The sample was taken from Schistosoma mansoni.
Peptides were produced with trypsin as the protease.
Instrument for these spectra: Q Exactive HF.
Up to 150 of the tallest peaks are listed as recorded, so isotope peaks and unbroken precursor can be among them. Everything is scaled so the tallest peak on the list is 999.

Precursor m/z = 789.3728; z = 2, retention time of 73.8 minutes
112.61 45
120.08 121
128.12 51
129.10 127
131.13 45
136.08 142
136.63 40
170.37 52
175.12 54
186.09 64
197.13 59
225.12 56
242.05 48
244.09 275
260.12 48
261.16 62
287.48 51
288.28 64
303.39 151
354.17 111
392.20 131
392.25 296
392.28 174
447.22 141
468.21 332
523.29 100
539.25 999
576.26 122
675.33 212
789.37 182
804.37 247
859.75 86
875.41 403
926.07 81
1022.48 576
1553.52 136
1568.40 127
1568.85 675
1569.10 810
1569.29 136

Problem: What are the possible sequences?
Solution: QLENAFAEVEDANK
Posterior probability: 99%

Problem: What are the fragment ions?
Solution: 120.08 -> imm. F, 129.10 -> y1-H2O, 186.09 -> NA internal, 225.12 -> b2-NH3, 244.09 -> EN internal, 261.16 -> y2, 354.17 -> b3-NH3, 447.22 -> y4, 468.21 -> b4-NH3, 539.25 -> b5-NH3, 576.26 -> y5, 675.33 -> y6, 789.37 -> prec 2+, 804.37 -> y7, 875.41 -> y8, 1022.48 -> y9

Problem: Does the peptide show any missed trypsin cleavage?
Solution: It has none.

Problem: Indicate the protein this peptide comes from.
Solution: Paramyosin (A0A3Q0KEE5), residues 146 to 159.

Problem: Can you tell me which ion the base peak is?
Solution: At m/z 539.25: b5-NH3, corresponding to the first 5 residues (QLENA), charge 1+ after loss of ammonia.

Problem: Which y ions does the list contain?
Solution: y2, y4, y5, y6, y7, y8 and y9.